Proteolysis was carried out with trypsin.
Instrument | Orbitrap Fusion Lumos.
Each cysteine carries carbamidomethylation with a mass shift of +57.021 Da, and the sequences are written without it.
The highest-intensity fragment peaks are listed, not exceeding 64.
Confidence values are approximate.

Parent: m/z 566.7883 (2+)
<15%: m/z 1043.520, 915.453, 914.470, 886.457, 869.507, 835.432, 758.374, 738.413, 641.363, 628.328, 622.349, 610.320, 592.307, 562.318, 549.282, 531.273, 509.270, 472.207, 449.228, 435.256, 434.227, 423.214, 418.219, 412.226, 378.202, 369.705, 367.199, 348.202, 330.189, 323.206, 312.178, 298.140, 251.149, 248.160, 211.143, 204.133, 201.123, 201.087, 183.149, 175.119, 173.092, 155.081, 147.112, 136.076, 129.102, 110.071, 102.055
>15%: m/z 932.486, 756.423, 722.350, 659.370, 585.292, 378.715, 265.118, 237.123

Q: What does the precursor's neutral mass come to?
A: Neutral mass: 1131.562 Da; formula: (m/z − 1.00728) × 2.

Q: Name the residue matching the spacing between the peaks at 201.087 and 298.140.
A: Difference 97.053, in line with proline (P) (residue mass 97.053).

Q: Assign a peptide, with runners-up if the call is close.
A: AEPLHLCHR
Reliability: firm
Competing matches: none

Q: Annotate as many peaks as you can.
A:
  932.486 y(7)
  722.350 y(5)
  585.292 y(4)
  173.092 a(2)
  472.207 y(3)
  175.119 y(1)
  1043.520 y(8)-H2O
  835.432 y(6)
  110.071 Imm-H
  201.087 b(2)
  348.202 int(PLH)
  418.219 y(6) 2+
  298.140 b(3)
  312.178 y(2)
  102.055 Imm-E
  531.273 y(8) 2+
  915.453 y(7)-NH3
  758.374 int(PLHLCH)

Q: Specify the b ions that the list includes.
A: b2 and b3.

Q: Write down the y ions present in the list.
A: y1, y2, y3, y4, y5, y6, y7 and y8.

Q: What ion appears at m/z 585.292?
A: m/z 585.292 = y(4); the last 4 residues (LCHR), charge 1+.

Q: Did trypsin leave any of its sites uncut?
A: No, none.